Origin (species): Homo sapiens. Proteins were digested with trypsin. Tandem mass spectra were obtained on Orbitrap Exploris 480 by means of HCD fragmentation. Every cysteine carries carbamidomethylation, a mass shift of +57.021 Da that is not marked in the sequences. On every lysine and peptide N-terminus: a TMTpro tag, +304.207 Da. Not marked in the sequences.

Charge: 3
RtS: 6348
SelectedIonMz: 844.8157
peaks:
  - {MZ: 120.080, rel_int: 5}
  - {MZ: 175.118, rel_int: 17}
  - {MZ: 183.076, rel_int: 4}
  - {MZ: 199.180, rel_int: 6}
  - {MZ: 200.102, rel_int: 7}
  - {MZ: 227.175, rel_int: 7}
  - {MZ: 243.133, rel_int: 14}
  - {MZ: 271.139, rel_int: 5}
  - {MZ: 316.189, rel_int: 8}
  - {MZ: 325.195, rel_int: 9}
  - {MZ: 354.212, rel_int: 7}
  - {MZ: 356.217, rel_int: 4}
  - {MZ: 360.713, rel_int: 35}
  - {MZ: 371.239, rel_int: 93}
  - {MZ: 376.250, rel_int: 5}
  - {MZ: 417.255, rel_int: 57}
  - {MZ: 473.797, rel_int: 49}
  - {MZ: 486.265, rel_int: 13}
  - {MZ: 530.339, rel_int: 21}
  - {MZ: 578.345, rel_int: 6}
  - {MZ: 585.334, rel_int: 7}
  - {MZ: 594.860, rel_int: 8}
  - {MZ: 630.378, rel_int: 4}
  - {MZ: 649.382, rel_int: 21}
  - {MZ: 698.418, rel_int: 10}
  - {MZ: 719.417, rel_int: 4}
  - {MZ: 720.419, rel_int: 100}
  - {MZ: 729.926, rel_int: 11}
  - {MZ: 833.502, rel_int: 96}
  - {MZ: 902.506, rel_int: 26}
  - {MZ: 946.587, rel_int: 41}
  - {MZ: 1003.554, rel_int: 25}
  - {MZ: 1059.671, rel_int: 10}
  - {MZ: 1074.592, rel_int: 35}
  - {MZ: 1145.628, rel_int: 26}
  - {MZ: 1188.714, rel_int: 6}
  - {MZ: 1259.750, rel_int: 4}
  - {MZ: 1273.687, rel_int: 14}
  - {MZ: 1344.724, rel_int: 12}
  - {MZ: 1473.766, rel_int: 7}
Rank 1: ATTAALLLEAQAATGFLVDPVR
Confidence: 0.99
Molecular formula: C108[13C]7H191N27[15N]2O34; Mass error: -1.2 ppm; Explained intensity: 75%; Protein: Plectin (PLEC, Q15149); Protein positions: 3519-3540; Organism: Homo sapiens; Observed mass: 2531.425 Da; Residues the ladder does not order: G15-F16, P20-V21
Marked peaks: y1 175.118, y3 371.239, y4 486.265, y5 585.334, y6 698.418, y8 902.506, y9 1003.554, y10 1074.592, y11 1145.628, y12 1273.687, y13 1344.724, y14 1473.766, b1 376.250, b3 578.345, b4 649.382, b5 720.419, b6 833.502, b7 946.587, b8 1059.671, b9 1188.714, b10 1259.750, y3-NH3 354.212, LL-CO internal 199.180, AQ internal 200.102, LL internal 227.175, LE internal 243.133, AQA internal 271.139, LLE internal 356.217, imm F 120.080